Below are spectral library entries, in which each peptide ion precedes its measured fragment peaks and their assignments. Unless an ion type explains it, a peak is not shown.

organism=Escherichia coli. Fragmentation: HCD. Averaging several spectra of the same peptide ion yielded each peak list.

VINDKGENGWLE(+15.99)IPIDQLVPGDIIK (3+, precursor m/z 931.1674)
197.128[6] VP internal
199.181[4] II-28 internal
200.139[4] IN-28 internal
213.160[14] b2
227.175[5] II internal
228.134[6] IN internal
242.151[7] QL internal
260.198[6] y2
270.108[7] PGD internal
326.171[15] PID internal
383.193[12] PGDI internal
442.229[5] b4
454.228[16] PIDQ internal
456.242[5] DQLV internal
496.276[9] PGDII internal
642.383[100] y6
654.383[20] y12^2+
741.452[25] y7
756.381[7] b7
927.460[9] b9
982.584[7] y9
1097.627[16] y10
1113.549[7] b10
1307.755[59] y12
1371.643[7] b12
1484.739[5] b13
1485.728[6] b13 isotope
Probability: 99%